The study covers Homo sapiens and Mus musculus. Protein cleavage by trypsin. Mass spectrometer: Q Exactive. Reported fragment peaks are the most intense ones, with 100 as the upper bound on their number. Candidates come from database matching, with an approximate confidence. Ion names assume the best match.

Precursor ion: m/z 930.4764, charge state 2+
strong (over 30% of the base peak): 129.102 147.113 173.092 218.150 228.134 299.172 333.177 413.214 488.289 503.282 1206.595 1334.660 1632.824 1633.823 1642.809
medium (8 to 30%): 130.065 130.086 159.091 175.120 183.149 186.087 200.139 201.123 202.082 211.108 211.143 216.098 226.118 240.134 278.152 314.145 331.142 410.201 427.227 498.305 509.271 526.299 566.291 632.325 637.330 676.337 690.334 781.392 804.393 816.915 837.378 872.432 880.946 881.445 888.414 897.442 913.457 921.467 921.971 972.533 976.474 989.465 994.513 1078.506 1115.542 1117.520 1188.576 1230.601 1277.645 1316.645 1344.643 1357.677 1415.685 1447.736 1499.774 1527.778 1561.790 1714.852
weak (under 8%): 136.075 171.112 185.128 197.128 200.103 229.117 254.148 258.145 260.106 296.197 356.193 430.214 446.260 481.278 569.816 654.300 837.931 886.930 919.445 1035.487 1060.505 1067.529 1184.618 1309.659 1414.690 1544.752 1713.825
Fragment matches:
- y1-H2O, 129.102
- y1-NH3, 130.086
- y1, 147.113
- b2-H2O, 240.134
- b2, 258.145
- y8-NH3++, 430.214
- y4, 446.260
- b4-H2O, 481.278
- y5, 503.282
- y6, 632.325
- precursor-H2O++, 921.467
- b9, 1115.542
- y12-NH3, 1344.643
- b11, 1357.677
- b12, 1414.690
- b15, 1713.825
Shortlist:
#1 KELQDLEQMLEGALDK (80%)
#2 KELQDLEQMLEGLADK (10%)
The order of two neighbouring residues is in doubt.